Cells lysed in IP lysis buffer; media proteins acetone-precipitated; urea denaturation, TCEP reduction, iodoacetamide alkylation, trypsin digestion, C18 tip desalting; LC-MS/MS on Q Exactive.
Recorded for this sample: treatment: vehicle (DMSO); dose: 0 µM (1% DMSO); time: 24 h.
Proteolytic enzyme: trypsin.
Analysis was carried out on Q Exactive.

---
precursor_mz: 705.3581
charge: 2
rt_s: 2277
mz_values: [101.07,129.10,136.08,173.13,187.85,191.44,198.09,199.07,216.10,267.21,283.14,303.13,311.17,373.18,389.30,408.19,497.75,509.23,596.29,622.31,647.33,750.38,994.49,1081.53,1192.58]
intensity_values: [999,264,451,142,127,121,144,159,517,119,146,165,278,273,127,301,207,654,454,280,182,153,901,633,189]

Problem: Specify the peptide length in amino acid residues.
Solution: 12 residues long.

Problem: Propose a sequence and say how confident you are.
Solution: ISQSPFQITTC(+57.02)K
Probability: 99%

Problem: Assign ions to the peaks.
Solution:
- 129.10: y1-H2O
- 173.13: a2
- 216.10: int SQ
- 311.17: b3-H2O
- 373.18: int PFQ
- 408.19: y3
- 497.75: y8^2
- 509.23: y4
- 596.29: y10-H2O^2
- 622.31: y5
- 750.38: y6
- 994.49: y8
- 1081.53: y9

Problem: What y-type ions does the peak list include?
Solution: y3, y4, y5, y6, y8 and y9.

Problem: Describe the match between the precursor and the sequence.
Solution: m/z (calc) = 705.3583; error = -0.3 ppm.

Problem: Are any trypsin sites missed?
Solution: Zero.

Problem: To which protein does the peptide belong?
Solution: Angiogenin ribonuclease 2 (Ang2, Q5GAM5), residues 94 to 105 (other genes whose proteins hold it: 2).